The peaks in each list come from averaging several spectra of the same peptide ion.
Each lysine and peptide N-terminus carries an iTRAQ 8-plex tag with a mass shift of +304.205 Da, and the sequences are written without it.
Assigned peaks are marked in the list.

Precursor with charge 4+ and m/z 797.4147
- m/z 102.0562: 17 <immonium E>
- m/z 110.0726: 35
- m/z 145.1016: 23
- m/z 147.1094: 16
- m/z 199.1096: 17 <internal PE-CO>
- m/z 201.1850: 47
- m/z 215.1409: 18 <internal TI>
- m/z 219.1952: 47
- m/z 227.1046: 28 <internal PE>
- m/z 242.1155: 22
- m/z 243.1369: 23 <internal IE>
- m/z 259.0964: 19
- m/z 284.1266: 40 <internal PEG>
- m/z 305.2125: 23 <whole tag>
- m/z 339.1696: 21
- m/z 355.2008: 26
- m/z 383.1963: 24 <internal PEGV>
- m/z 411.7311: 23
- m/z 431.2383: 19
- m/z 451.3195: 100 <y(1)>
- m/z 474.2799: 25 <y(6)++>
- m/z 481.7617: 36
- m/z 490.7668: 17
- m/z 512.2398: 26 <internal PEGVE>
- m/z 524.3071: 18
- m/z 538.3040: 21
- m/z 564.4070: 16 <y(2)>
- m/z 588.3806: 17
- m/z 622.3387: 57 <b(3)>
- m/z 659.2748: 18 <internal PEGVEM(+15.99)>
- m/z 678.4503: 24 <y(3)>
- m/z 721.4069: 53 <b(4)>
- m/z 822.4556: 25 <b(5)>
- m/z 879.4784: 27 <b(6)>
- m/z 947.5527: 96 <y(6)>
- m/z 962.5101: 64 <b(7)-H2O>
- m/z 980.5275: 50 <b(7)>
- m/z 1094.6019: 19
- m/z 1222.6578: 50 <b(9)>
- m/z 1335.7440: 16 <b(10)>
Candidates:
  TTDVTGTIELPEGVEM(+15.99)VM(+15.99)PGDNIK [0.99]
Modifications: oxidation on M16 and oxidation on M18
Formula: C122[13C]14H228N32[15N]2O48S2
Bond coverage: 11 of 23

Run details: The specimen is from Escherichia coli. Peptides were fragmented with HCD.